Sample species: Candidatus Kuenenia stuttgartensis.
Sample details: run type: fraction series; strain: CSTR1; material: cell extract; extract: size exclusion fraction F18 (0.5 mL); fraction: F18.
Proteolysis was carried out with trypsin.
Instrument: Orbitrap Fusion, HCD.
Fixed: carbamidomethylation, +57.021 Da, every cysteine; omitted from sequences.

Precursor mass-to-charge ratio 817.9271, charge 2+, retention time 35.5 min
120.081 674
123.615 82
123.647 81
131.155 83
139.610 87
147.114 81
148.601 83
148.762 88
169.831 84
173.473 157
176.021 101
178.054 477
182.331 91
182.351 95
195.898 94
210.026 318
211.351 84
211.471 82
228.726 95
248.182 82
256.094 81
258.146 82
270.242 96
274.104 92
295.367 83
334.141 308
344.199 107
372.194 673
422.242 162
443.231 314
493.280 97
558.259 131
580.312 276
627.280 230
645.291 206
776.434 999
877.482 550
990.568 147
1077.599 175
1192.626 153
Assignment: (-17.03)-QLFADSLTPVSAFQK (prob. 99%)
PTMs: cyclisation to pyroglutamate on the N-terminus
Molecular formula: C76H115N17O23
Calculated monoisotopic mass: 1633.8352 Da
Error: +2.7 ppm
Intensity explained: 69%
Bond coverage: 10 of 14
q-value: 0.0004
Organism: Kuenenia stuttgartiensis
Observed mass: 1633.840 Da
Residues whose order the peaks leave open: Q1-F3, P9-V10, F13-Q14
Fragment assignments: 120.081 is immonium F, 147.114 is y1+, 256.094 is int(ADS-H2O), 258.146 is y2-NH3+, 274.104 is int(ADS), 334.141 is int(FAD), 344.199 is a3+, 372.194 is b3+, 422.242 is y3+, 443.231 is b4+, 493.280 is y4+, 558.259 is b5+, 580.312 is y5+, 627.280 is b6-H2O+, 645.291 is b6+, 776.434 is y7+, 877.482 is y8+, 990.568 is y9+, 1077.599 is y10+, 1192.626 is y11+